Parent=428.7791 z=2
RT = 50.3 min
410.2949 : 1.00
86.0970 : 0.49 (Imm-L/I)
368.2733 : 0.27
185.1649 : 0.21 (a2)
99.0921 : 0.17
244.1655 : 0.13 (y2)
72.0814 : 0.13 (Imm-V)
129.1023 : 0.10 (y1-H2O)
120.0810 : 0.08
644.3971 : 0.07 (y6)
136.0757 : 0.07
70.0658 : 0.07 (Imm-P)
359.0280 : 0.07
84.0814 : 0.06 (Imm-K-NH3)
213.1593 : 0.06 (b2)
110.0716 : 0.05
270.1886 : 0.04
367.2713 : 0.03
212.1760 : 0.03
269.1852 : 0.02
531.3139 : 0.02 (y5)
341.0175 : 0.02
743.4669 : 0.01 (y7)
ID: LVLSSLPK, probability 99%
Elemental formula: C40H73N9O11
Error: +0.8 ppm
Share of listed intensity explained: 43%
Cleavages seen: 4 of 7
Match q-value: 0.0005
Protein match: Steroid hormone receptor ERR1 (Esrra, O08580)
Position in protein: 69-76
Species: Mus musculus

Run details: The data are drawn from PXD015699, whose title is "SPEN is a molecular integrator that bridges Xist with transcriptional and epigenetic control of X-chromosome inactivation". The biological source of the sample is Mus musculus. Experimental condition: material: nuclear extract; extract: GFP-trap immunoprecipitate. Proteolysis: trypsin. Fragmentation was carried out by HCD, with Q Exactive HF-X as the instrument.